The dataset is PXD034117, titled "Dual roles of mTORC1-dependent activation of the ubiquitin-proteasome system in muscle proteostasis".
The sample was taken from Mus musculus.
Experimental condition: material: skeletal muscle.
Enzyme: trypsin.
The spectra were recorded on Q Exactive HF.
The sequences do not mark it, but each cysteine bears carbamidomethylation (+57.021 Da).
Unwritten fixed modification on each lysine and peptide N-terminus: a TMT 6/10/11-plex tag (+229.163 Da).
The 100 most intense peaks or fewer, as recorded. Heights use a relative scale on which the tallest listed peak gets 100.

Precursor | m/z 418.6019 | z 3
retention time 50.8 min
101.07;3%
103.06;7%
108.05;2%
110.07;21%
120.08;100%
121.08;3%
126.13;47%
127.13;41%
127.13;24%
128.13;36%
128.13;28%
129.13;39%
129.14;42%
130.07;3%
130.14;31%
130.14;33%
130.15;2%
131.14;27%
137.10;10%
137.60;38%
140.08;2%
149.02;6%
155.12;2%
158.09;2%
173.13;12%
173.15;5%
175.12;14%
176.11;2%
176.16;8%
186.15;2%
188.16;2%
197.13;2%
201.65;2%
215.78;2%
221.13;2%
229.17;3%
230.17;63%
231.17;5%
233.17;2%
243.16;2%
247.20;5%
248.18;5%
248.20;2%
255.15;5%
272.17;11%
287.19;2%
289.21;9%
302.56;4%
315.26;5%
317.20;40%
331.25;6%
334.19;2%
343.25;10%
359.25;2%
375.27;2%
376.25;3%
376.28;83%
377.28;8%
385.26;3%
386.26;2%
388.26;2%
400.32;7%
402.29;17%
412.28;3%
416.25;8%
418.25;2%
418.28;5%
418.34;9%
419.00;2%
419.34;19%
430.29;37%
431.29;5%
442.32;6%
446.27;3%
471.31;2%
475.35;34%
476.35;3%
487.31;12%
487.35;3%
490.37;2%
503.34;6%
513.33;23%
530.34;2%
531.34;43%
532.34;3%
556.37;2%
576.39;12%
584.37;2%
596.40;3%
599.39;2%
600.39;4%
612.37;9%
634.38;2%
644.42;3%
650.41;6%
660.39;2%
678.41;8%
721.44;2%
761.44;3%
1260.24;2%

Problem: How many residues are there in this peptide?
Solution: It has 7 residues.

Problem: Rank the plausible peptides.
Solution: {"SITFTVK": "near certain"}

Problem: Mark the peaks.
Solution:
ion	m/z
Imm-F	120.08
Imm-F iso1	121.08
reporter	126.13
reporter	127.13
reporter	127.13
reporter	128.13
reporter	128.13
reporter	129.13
reporter	129.14
reporter	130.14
reporter	130.14
reporter	130.15
reporter	131.14
intact tag	230.17
intact tag iso1	231.17
a1+	289.21
b1+	317.20
y1-NH3+	359.25
y1+	376.28
y1+ iso1	377.28
a2+	402.29
b2-H2O+	412.28
b2+	430.29
b2+ iso1	431.29
y2+	475.35
y2+ iso1	476.35
a3+	503.34
b3-H2O+	513.33
b3+	531.34
b3+ iso1	532.34
y3+	576.39
a4+	650.41
b4-H2O+	660.39
b4+	678.41
b5-H2O+	761.44

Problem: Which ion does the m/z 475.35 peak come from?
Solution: m/z 475.35 represents y2+, namely the last 2 residues (VK), charge 1+.

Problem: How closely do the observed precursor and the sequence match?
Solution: Theoretical m/z 418.6005; mass error +3.3 ppm.

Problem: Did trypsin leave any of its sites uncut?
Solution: No.